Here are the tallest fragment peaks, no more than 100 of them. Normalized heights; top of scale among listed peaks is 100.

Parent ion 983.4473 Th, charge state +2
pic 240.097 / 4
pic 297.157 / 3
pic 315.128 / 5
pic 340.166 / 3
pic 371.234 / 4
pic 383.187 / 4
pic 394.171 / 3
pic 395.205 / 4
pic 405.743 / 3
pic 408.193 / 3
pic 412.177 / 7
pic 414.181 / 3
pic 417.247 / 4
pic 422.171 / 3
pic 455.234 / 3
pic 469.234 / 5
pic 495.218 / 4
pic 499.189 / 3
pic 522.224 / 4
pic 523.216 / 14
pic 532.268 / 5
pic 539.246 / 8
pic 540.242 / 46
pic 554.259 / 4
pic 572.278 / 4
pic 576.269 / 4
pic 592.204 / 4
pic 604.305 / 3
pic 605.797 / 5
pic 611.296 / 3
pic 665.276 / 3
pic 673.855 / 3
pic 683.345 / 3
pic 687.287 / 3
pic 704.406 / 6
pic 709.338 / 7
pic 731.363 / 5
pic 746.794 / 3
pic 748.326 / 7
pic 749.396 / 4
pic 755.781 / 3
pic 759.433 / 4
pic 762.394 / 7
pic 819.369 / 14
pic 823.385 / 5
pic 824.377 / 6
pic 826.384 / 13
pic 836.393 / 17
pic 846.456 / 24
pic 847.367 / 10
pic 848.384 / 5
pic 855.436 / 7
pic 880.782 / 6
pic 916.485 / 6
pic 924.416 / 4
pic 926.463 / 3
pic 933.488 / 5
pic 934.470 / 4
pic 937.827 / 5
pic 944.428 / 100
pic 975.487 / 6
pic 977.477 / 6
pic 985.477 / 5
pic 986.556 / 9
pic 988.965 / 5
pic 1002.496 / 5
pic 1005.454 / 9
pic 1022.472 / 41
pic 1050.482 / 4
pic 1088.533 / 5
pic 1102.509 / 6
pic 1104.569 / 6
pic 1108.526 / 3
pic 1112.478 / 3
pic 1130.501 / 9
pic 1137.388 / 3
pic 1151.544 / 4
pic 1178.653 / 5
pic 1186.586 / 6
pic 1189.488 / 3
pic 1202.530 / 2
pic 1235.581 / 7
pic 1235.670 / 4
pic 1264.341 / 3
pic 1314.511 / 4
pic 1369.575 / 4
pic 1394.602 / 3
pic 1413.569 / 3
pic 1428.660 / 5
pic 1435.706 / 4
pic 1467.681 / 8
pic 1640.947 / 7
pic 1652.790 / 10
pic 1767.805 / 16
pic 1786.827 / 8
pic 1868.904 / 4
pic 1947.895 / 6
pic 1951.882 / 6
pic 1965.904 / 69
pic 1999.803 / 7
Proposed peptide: not identified
Neutral mass: 1964.880 Da

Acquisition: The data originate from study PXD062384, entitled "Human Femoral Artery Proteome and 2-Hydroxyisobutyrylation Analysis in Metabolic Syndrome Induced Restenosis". Source species: Homo sapiens. The peptides come from proteins digested with trypsin. The peptides were measured on timsTOF Pro. Processing: isotope clusters collapsed and converted to charge 1; other peaks left as measured.